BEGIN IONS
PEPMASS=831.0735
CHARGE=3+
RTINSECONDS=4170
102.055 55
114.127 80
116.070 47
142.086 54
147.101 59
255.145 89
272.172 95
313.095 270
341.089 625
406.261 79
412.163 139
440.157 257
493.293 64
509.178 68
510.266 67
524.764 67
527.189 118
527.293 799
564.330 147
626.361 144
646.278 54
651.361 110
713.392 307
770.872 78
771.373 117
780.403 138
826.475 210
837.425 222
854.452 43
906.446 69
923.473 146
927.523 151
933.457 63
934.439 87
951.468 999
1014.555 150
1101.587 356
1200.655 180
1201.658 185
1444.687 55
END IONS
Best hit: (tmtpro)-TSASEGNPY(ph)VSSTLSVPASPR (99%)
Molecular formula: C97[13C]7H169N26[15N]2O40P
Calculated mass: 2490.1964 Da
Explained intensity: 90%
Source protein: Pleckstrin homology-like domain family B member 2 (PHLDB2, Q86SQ0)
Protein's organism: Homo sapiens
Neutral mass: 2490.199 Da
Marked peaks:
- 102.055: immonium E
- 255.145: y2-NH3
- 272.172: y2
- 313.095: int. PY(ph)-CO
- 341.089: int. PY(ph)
- 406.261: b1
- 440.157: int. PY(ph)V
- 493.293: b2
- 510.266: y5-NH3
- 527.189: int. PY(ph)VS
- 527.293: y5
- 564.330: b3
- 626.361: y6
- 651.361: b4
- 713.392: y7
- 770.872: y14 2+
- 771.373: y14 2+ iso1
- 780.403: b5
- 826.475: y8
- 837.425: b6
- 923.473: a7
- 927.523: y9
- 933.457: b7-H2O
- 934.439: b7-NH3
- 951.468: b7
- 1014.555: y10
- 1101.587: y11
- 1200.655: y12
- 1201.658: y12 iso1

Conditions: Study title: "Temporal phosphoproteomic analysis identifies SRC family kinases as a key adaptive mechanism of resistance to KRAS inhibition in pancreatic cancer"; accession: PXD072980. The origin of the sample is Homo sapiens. Recorded for this sample: strain: Panc 04.03; material: pancreatic cancer cells. Digested with trypsin. Measured on Orbitrap Exploris 480 (HCD).